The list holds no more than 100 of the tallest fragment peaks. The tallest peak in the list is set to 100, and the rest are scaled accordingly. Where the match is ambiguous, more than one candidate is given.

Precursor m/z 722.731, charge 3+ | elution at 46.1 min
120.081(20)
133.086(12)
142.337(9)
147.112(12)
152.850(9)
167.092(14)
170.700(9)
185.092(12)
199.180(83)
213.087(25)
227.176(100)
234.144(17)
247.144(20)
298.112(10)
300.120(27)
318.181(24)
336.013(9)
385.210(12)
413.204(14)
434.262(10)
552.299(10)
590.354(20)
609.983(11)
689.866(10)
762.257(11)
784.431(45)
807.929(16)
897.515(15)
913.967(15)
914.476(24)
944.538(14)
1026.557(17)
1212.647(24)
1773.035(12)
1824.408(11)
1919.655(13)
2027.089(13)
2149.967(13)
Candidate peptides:
#1 LLLPDSLTTWEIH[Carbamidomethyl]GVSLSK (75%)
#2 none of these (25%)
Observed mass: 2165.171 Da
Ions assigned:
ion	m/z
y1	147.112
int PD-CO	185.092
a2	199.180
int PD	213.087
b2	227.176
y2	234.144
int PDS	300.120
int LPDS	413.204
y4	434.262
y6	590.354
y7	784.431
y14^2	807.929
y8	897.515
y16^2	913.967
y16^2 iso1	914.476
y9	1026.557
y10	1212.647

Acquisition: Digested with trypsin. The measurements were made on Q Exactive.